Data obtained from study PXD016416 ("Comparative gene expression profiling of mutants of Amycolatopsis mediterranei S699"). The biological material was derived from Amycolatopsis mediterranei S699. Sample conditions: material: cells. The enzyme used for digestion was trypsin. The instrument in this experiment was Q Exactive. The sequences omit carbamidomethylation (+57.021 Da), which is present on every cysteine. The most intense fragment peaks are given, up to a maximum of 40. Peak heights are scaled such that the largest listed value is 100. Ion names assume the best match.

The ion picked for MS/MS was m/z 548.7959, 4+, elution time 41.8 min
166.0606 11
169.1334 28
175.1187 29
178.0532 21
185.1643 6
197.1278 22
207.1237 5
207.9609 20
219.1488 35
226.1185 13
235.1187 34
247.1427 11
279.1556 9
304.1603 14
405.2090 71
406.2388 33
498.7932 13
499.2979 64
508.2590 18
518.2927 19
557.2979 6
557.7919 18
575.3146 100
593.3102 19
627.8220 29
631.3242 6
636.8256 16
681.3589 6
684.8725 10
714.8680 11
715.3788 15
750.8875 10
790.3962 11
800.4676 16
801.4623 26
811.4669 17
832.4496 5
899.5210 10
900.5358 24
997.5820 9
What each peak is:
| m/z | ion |
|---|---|
| 175.1187 | y1+ |
| 219.1488 | a2+ |
| 247.1427 | b2+ |
| 279.1556 | y5-H2O++ |
| 304.1603 | y2+ |
| 405.2090 | y3+ |
| 518.2927 | y4+ |
| 557.2979 | y5-H2O+ |
| 575.3146 | y5+ |
| 631.3242 | b11++ |
| 750.8875 | b14-H2O++ |
| 832.4496 | y8+ |
Best match: FVPHAVFTHPQVASVGLTER (90%)
Formula: C101H154N28O27
Error: +0.3 ppm
Matched intensity: 38%
Backbone bonds with an ion: 8 of 19
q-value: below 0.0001
From protein: Mycothione reductase (RAM_10420, A0A9R0U7E3)